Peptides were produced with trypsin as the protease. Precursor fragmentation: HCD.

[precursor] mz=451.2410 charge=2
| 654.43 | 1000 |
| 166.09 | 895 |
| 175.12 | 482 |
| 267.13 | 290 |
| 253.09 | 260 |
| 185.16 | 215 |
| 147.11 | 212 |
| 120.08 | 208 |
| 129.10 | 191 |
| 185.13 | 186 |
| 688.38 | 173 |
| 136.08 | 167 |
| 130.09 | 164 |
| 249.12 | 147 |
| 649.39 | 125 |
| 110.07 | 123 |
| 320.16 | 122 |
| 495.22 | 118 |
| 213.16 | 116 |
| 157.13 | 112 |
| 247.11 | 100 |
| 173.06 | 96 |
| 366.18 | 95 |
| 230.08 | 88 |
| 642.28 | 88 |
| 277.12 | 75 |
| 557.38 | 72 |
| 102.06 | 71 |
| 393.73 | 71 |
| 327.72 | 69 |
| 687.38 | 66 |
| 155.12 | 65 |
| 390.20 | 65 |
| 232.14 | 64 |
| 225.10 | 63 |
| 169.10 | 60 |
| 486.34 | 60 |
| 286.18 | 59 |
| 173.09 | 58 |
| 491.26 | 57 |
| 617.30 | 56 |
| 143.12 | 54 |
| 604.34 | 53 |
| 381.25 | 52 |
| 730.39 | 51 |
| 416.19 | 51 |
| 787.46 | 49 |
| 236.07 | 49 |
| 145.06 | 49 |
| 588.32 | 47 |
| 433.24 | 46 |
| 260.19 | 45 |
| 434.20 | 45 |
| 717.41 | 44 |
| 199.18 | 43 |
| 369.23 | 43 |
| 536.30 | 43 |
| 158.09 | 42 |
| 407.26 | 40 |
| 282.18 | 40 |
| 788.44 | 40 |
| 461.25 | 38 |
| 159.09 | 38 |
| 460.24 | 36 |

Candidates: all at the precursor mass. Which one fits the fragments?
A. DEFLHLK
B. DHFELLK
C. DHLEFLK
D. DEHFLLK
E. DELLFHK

Answer: C

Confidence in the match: 0.99
Peaks accounted for:
m/z 253.09: b2
m/z 147.11: y1
m/z 120.08: imm F
m/z 129.10: y1-H2O
m/z 130.09: y1-NH3
m/z 649.39: y5
m/z 110.07: imm H
m/z 495.22: b4
m/z 366.18: b3
m/z 642.28: b5
m/z 102.06: imm E
m/z 393.73: y6++
m/z 390.20: LEF internal
m/z 225.10: a2
m/z 260.19: y2
m/z 536.30: y4
m/z 407.26: y3